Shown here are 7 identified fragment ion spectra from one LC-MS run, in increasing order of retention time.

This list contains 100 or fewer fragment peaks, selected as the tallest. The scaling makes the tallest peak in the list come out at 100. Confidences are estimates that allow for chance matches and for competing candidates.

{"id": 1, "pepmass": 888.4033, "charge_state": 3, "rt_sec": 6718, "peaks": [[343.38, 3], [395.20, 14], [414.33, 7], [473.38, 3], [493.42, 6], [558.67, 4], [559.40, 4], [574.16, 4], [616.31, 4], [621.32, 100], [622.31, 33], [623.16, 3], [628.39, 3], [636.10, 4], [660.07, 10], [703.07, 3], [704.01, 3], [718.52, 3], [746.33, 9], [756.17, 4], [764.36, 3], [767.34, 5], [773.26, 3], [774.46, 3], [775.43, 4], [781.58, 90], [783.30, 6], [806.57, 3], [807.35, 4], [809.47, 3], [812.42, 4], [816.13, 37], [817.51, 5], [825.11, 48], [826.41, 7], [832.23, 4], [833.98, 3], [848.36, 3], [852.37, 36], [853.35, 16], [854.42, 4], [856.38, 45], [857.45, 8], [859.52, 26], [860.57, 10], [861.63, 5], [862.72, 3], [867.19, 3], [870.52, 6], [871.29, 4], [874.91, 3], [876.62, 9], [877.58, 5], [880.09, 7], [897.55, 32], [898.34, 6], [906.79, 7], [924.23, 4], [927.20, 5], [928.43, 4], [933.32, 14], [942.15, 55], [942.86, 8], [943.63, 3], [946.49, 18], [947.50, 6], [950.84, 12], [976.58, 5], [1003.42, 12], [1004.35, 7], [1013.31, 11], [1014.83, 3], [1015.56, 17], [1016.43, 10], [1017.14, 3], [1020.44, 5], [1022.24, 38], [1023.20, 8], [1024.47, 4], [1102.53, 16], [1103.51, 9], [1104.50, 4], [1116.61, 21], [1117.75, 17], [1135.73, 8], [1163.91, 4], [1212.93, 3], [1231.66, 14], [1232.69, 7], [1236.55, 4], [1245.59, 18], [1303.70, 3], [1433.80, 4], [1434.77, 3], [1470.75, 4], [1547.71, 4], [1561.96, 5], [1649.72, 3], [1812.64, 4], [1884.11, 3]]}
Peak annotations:
621.32 y5
781.58 b13^2
942.15 b16^2
825.11 b14^2
1022.24 b17^2
816.13 b14-H2O^2
852.37 y7
622.31 y5+i
897.55 b15-H2O^2
859.52 y15^2 or b6
1116.61 b9
946.49 b7
1117.75 b9+i
1015.56 y8
1102.53 y9
853.35 y7+i
395.20 y3
1231.66 b10
1003.42 b8
950.84 y17-NH3^2 or y17-H2O^2
660.07 b11^2
1016.43 y8+i
1103.51 y9+i
746.33 b5
1232.69 b10+i
414.33 b2
1004.35 b8+i
947.50 b7+i
1433.80 b12
1547.71 y13
764.36 y6-NH3
1434.77 b12+i
343.38 b1
1017.14 y18^2
Call: (tmt)-LAC(cam)GDLSGLDSDQSYAC(cam)PEGYR - confident, 99%
Intensity explained: 67%
From protein: Putative tRNA (cytidine(32)/guanosine(34)-2'-O)-methyltransferase (PAPYR_2419, A0ABQ8UR94)

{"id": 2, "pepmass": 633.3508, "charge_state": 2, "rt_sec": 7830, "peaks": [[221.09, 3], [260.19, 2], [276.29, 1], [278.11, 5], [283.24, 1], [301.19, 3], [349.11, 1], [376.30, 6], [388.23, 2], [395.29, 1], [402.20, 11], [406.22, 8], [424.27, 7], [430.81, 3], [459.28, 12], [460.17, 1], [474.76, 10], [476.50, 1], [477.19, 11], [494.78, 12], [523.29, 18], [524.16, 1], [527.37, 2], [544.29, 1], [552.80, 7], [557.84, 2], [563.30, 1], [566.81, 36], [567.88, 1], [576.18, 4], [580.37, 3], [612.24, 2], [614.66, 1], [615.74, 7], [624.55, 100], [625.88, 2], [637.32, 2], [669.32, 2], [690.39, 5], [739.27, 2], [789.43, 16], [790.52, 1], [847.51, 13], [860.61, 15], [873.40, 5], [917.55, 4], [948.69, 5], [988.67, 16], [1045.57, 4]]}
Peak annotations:
624.55 p-H2O^2
988.67 b8
789.43 b5
860.61 b6
459.28 y6-H2O
477.19 y6
406.22 y5
278.11 y3
690.39 b4
917.55 b7
576.18 y7
1045.57 b9
221.09 y2
527.37 b3
388.23 y5-H2O
260.19 y3-H2O
739.27 y8
790.52 b5+i
460.17 y6-H2O+i
349.11 y4
Call: (tmt)-LALYVAGAGSD - confident, 99%
Intensity explained: 56%
From protein: Malic enzyme (PAPYR_8487, A0ABQ8UD51)

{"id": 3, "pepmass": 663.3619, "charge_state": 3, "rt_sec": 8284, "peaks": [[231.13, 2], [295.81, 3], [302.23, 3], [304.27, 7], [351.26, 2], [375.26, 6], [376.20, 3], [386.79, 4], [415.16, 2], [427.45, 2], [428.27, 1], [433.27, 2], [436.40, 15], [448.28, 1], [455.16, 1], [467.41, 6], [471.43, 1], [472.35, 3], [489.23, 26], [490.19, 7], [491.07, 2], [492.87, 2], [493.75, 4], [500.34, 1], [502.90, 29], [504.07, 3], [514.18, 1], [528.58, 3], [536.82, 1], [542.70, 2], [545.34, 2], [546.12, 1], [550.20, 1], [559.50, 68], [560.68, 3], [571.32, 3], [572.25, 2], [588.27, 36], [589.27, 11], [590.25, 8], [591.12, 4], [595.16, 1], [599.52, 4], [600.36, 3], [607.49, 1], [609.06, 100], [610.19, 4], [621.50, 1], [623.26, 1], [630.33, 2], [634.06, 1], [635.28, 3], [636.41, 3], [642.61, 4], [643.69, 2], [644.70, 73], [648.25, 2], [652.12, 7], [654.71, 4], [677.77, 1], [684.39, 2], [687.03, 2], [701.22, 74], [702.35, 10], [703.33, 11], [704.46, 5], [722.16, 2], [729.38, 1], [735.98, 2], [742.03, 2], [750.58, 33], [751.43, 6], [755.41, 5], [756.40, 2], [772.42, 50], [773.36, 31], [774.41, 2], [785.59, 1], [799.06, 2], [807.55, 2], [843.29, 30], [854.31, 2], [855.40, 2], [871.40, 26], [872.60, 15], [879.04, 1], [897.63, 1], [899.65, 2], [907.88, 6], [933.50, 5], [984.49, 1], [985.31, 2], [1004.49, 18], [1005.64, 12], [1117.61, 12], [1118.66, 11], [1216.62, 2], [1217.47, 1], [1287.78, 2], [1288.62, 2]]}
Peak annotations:
609.06 b9^2
701.22 y6 or b11^2
644.70 b10^2
559.50 b8^2
772.42 y7
588.27 y5
750.58 b12^2
773.36 y7+i
843.29 b14^2
502.90 b7^2
489.23 y4
871.40 y8
1004.49 b7
436.40 y8^2
1005.64 b7+i
1117.61 b8
703.33 b4
589.27 y5+i
304.27 y2
490.19 y4+i
375.26 y3
933.50 b6
704.46 b4+i
755.41 y7-NH3
386.79 y7^2
571.32 y5-NH3
1287.78 b10
492.87 y9^2
1216.62 b9
807.55 b13^2
684.39 y6-NH3
351.26 y6^2
1288.62 b10+i
756.40 y7-NH3+i
1217.47 b9+i
Call: (tmt)-M(ox)NVLN(deam)DALVAIVNAER - fairly confident, 85%; or (tmt)-M(ox)N(deam)VLNDALVAIVNAER - doubtful, 10%
These differ only in where the modification sits.
Intensity explained: 79%
From protein: 40S ribosomal protein S15a (PAPYR_7489, A0ABQ8UJZ8)

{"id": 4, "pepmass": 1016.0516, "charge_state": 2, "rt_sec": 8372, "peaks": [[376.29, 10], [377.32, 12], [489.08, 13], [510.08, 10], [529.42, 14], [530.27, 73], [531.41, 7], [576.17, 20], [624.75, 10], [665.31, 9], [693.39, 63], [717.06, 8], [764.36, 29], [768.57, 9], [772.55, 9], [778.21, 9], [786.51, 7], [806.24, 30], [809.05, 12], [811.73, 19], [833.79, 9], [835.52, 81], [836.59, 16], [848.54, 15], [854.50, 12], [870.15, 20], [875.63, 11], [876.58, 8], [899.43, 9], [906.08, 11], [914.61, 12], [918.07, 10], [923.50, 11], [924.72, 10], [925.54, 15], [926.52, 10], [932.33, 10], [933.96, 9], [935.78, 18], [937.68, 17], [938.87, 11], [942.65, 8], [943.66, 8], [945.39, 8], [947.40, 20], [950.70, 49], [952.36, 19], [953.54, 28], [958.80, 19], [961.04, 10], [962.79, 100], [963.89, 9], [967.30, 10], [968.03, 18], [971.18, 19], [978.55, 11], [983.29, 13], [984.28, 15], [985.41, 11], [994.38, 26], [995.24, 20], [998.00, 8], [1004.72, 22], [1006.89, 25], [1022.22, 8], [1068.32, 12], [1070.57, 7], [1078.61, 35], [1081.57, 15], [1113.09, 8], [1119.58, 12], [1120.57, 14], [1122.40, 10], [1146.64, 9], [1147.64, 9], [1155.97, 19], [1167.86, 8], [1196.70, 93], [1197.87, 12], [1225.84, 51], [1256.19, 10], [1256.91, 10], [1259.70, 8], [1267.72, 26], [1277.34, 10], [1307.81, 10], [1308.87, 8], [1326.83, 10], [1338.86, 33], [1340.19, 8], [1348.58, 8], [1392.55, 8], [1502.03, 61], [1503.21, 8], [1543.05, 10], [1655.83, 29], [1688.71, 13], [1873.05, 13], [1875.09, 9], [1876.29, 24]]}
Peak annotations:
1196.70 b9
835.52 y6
530.27 b3
693.39 b4 or y4
1502.03 y12
1225.84 y10
950.70 y7
1078.61 y9
1338.86 y11
806.24 b5
764.36 y5
1655.83 b14
953.54 b6
1267.72 b10
836.59 y6+i
1081.57 b8
925.54 a6
1197.87 b9+i
809.05 y13^2
376.29 y1
665.31 a4
1503.21 y12+i
531.41 b3+i
Call: (tmt)-GQDYLFGAN(deam)AAGFLK(tmt) - confident, 99%
Intensity explained: 43%

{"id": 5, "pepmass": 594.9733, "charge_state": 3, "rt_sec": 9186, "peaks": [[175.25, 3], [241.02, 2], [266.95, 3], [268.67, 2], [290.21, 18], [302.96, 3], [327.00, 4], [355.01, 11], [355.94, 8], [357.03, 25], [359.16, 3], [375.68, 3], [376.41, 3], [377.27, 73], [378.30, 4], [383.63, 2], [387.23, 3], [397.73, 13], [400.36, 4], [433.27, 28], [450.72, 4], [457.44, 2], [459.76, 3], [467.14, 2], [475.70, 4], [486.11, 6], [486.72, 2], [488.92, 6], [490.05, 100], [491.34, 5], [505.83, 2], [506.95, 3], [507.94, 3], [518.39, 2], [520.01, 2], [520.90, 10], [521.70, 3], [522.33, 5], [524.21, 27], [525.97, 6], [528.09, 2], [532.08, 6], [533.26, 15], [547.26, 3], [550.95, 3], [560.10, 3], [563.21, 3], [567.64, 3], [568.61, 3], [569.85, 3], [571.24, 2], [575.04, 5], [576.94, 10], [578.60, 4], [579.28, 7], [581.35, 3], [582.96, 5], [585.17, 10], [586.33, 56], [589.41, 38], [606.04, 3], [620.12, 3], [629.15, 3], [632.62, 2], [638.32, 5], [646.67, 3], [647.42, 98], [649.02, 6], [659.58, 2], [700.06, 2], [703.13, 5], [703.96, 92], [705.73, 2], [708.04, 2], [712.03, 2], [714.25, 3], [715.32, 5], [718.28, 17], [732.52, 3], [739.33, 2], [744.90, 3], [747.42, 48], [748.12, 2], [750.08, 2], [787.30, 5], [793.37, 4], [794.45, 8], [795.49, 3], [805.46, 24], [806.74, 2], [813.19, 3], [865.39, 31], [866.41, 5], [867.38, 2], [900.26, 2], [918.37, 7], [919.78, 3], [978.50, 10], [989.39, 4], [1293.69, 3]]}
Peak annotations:
490.05 b6^2
647.42 b3 or b9^2
703.96 b10^2
377.27 y3
747.42 b11^2
589.41 y5
865.39 b5
433.27 b5^2
524.21 b7-H2O^2
805.46 y7
290.21 y2
718.28 y6
533.26 b7^2
397.73 b4^2
978.50 b6
794.45 b4
866.41 b5+i
378.30 y3+i
175.25 y1
795.49 b4+i
1293.69 b9
Call: (tmt)-C(cam)WAFALSEVLSDR - confident, 99%
Intensity explained: 64%
From protein: Gut-specific cysteine proteinase (PAPYR_6315, A0ABQ8UFJ1)

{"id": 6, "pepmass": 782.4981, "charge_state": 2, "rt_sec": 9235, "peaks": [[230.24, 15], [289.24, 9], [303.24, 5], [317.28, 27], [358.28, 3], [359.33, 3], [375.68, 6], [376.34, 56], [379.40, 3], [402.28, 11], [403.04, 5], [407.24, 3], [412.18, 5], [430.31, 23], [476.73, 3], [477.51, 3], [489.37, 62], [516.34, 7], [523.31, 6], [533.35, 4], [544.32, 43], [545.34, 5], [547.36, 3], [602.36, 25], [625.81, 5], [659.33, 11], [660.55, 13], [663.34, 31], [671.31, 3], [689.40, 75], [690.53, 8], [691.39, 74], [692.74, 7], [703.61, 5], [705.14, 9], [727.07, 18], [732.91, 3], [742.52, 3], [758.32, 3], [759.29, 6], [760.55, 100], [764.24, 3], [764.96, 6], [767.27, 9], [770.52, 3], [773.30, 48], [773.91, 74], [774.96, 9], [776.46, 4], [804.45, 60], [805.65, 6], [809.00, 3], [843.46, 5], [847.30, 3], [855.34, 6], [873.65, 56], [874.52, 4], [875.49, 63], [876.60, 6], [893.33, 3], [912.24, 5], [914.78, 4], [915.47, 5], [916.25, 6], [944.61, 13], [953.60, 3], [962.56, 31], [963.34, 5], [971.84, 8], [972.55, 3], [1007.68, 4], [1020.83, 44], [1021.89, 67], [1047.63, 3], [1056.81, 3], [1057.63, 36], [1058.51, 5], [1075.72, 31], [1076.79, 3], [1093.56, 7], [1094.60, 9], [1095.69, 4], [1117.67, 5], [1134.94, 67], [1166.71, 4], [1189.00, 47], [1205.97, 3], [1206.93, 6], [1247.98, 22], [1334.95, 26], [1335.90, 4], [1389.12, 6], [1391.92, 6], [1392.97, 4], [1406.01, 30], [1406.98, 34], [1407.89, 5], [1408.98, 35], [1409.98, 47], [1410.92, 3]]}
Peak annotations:
760.55 y5
689.40 y4
773.91 p-H2O^2
691.39 b4
875.49 b6
489.37 y2
804.45 b5
376.34 y1
873.65 y6
1020.83 y7
544.32 b3
1057.63 b8-H2O
1075.72 b8
962.56 b7
317.28 b1
602.36 y3
430.31 b2
1247.98 y9
944.61 b7-H2O
402.28 a2
289.24 a1
690.53 y4+i
516.34 a3
805.65 b5+i
876.60 b6+i
1117.67 y8-NH3
545.34 b3+i
1058.51 b8-H2O+i
874.52 y6+i
359.33 y1-NH3
1076.79 b8+i
1047.63 a8
742.52 y5-H2O
358.28 y1-H2O
Call: (tmt)-SINFLASLLK(tmt) - confident, 99%
Intensity explained: 58%
From protein: 60S ribosomal protein L10a (PAPYR_5675, A0ABQ8UKK6)

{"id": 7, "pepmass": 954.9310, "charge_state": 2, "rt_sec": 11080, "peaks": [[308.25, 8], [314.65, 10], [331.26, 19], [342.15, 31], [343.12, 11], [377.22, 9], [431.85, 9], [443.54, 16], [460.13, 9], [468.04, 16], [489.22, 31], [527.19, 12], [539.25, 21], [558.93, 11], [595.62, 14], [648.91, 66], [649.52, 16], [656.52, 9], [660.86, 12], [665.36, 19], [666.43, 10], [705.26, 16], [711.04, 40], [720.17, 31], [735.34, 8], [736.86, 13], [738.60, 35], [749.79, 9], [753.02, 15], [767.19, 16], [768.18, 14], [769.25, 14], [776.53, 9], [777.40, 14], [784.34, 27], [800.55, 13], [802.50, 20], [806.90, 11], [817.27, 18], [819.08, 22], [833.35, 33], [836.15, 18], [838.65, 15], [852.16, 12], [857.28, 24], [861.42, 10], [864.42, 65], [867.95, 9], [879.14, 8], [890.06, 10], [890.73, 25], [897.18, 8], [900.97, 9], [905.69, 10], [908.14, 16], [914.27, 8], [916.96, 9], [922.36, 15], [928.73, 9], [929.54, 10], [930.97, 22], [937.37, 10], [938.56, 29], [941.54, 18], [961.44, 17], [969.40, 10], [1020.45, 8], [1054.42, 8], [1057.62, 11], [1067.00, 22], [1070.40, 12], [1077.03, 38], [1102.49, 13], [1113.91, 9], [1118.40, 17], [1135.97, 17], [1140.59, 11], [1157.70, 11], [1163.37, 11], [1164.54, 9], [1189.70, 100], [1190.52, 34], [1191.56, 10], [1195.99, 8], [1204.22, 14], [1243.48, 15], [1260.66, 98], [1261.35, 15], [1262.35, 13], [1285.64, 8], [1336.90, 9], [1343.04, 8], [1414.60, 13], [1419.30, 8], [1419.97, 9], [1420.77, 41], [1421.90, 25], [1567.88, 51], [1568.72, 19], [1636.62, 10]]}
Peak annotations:
1189.70 b8
1260.66 b9
648.91 y4
1567.88 b11
1420.77 b10
1190.52 b8+i
833.35 y6
720.17 y5
489.22 y3
342.15 y2
1421.90 b10+i
1568.72 b11+i
331.26 b1
961.44 b6
777.40 b4
460.13 b2
Call: (tmt)-TEWMLADLAC(cam)FC(cam)Y - confident, 99%
Intensity explained: 34%
From protein: Fatty acyl-CoA synthetase A (PAPYR_5123, A0ABQ8UKW5)

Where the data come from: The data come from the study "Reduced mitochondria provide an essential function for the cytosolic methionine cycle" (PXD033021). Origin (species): Paratrimastix pyriformis. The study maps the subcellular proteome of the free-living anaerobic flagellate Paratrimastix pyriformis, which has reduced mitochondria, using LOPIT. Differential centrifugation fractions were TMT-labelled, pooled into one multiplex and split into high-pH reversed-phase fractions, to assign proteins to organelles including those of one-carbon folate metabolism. The digest was prepared with trypsin. Instrument and fragmentation method: Orbitrap Fusion, CID. Fragment masses are of low resolution, good to about 0.5 m/z.